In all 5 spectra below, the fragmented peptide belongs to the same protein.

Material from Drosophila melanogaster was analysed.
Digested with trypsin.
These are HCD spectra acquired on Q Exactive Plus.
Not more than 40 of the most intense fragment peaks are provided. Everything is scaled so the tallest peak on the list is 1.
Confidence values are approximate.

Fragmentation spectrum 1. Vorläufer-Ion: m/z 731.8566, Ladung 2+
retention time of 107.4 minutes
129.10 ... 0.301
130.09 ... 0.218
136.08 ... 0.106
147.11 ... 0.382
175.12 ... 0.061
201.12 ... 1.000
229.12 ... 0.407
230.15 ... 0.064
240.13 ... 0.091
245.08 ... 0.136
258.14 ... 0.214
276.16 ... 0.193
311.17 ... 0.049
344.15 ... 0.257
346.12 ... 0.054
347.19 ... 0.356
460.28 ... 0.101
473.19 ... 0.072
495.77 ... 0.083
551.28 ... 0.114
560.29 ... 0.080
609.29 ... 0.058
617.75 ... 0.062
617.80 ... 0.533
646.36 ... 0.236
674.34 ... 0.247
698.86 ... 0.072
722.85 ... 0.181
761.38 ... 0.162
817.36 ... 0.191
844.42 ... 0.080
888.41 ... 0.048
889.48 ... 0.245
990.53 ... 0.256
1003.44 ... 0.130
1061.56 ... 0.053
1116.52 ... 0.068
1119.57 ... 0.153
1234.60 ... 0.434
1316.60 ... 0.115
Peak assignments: 147.11: y1 | 276.16: y2 | 347.19: y3 | 460.28: y4 | 646.36: y5 | 761.38: y6 | 889.48: y7 | 990.53: y8 | 495.77: y8^2 | 1119.57: y9 | 560.29: y9^2 | 1234.60: y10 | 617.80: y10^2 | 674.34: y11^2 | 229.12: b2 | 344.15: b3 | 473.19: b4 | 817.36: b7 | 1003.44: b8 | 1116.52: b9 | 1316.60: b11 | 129.10: y1-18 | 130.09: y1-17 | 258.14: y2-18 | 551.28: y9-18^2 | 609.29: y10-17^2 | 201.12: a2 | 722.85: parent-18^2 | 230.15: int(TK) | 245.08: int(DE) | 346.12: int(DET)
Plausible peptides: {"DIDETKDWIAEK": "high, 99%"}

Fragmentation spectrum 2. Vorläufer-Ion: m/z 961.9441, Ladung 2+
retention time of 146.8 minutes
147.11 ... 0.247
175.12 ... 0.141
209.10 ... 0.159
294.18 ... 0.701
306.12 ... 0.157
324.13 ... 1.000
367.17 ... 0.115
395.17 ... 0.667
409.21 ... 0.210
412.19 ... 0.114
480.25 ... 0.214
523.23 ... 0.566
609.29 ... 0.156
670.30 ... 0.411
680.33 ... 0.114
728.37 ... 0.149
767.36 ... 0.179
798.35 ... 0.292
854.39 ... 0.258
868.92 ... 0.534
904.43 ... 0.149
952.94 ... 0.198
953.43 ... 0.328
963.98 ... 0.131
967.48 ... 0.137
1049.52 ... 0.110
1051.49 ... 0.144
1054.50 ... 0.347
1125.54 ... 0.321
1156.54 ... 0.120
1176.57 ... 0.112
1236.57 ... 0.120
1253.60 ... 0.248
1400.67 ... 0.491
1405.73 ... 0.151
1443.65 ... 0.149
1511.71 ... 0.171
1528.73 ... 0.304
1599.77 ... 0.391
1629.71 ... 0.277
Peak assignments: 147.11: y1 | 294.18: y2 | 409.21: y3 | 480.25: y4 | 609.29: y5 | 680.33: y6 | 767.36: y7 | 854.39: y8 | 967.48: y9 | 1054.50: y10 | 1125.54: y11 | 1253.60: y12 | 1400.67: y13 | 1528.73: y14 | 1599.77: y15 | 868.92: y16^2 | 904.43: y17^2 | 324.13: b3 | 395.17: b4 | 523.23: b5 | 670.30: b6 | 798.35: b7 | 1156.54: b11 | 1443.65: b14 | 1629.71: b16 | 1236.57: y12-17 | 1511.71: y14-17 | 306.12: b3-18 | 1051.49: b10-18 | 367.17: a4 | 952.94: parent-18^2 | 953.43: parent-17^2 | 209.10: int(AH)
Plausible peptides: {"DAHAQFQASLSSAEADFK": "high, 99%"}

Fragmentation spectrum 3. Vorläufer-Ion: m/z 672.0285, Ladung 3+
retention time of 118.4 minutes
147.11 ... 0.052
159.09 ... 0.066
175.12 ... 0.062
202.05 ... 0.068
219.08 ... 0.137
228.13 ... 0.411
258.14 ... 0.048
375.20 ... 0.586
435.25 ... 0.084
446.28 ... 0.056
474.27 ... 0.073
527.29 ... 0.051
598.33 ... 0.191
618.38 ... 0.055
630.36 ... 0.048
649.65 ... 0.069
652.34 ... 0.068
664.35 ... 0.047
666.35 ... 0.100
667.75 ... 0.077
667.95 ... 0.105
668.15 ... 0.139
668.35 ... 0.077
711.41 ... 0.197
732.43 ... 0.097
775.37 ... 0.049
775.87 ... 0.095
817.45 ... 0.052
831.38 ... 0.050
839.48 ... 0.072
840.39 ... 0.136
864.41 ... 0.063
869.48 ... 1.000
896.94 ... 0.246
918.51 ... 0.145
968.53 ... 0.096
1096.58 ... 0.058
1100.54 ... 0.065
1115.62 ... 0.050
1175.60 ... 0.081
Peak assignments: 147.11: y1 | 618.38: y5 | 732.43: y6 | 918.51: y7 | 1175.60: y9 | 652.34: y10^2 | 527.29: b4 | 598.33: b5 | 711.41: b6 | 839.48: b7 | 1096.58: b9 | 258.14: y2-18 | 666.35: parent-17^3 | 159.09: imm. W
Plausible peptides: {"QRLEALQEQWNTLKEK": "high, 99%"}
Probable co-eluting peptide: INFVPAAAGGAGVAK/2 at m/z 671.88, with 228.13: b2 | 375.20: b3 | 474.27: b4 | 630.36: y8 | 869.48: y11 | 1115.62: y13

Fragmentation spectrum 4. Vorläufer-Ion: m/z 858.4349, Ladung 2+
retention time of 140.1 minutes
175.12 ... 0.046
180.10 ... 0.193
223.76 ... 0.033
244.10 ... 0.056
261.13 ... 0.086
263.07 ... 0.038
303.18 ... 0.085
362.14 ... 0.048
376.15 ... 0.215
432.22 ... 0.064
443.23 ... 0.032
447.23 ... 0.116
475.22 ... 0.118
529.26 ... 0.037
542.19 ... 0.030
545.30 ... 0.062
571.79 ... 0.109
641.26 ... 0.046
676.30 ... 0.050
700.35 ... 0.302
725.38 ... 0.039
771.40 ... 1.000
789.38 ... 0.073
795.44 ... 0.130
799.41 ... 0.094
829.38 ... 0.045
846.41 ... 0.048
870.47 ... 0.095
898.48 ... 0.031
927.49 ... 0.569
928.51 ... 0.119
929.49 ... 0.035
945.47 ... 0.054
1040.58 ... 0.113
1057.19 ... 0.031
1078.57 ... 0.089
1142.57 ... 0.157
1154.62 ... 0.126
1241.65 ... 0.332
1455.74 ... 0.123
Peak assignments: 175.12: y1 | 303.18: y2 | 432.22: y3 | 545.30: y4 | 771.40: y6 | 870.47: y7 | 927.49: y8 | 1040.58: y9 | 1154.62: y10 | 1241.65: y11 | 1455.74: y13 | 261.13: b2 | 376.15: b3 | 475.22: b4 | 676.30: b6 | 789.38: b7 | 846.41: b8 | 945.47: b9 | 725.38: b7-64 | 829.38: b8-17 | 447.23: a4 | 263.07: int(M[+15.9949]D) | 362.14: int(M[+15.9949]DV)
Plausible peptides: {"LM[+15.9949]DVSNLGVPEIEQR": "high, 99%"}
Probable co-eluting peptide: ETLNNPM[+15.9949]VVPIC[+125.0477]SR/2 at m/z 857.42, with 700.35: y5 | 799.41: y6 | 898.48: y7 | 1142.57: y9

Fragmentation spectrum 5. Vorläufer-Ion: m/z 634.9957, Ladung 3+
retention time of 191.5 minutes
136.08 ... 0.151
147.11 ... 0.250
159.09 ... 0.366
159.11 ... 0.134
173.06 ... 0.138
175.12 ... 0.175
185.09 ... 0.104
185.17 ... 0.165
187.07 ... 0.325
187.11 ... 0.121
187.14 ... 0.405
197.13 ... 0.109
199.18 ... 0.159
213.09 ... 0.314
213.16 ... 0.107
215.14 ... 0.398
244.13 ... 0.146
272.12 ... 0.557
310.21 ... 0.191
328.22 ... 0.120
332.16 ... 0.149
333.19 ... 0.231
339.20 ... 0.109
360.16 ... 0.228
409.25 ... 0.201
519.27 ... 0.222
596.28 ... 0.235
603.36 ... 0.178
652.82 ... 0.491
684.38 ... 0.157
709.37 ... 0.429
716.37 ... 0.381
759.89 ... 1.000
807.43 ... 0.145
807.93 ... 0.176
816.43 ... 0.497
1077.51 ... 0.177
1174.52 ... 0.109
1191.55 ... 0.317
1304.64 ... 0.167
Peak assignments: 147.11: y1 | 333.19: y2 | 519.27: y3 | 1077.51: y8 | 1191.55: y9 | 596.28: y9^2 | 1304.64: y10 | 652.82: y10^2 | 709.37: y11^2 | 759.89: y12^2 | 816.43: y13^2 | 173.06: b2 | 272.12: b3 | 1174.52: y9-17 | 807.43: y13-18^2 | 244.13: a3 | 185.17: int(VL-28) | 187.14: int(LT-28) | 197.13: int(LT-18) | 213.16: int(VL) | 215.14: int(LT) | 310.21: int(LTL-18) | 328.22: int(LTL) | 159.09: imm. W | 807.93: y13-18^2 isotope
Plausible peptides: {"GDVLTLLNSNNKDWWK": "high, 99%"}

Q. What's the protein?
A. Spectrin alpha chain (alpha-Spec, P13395).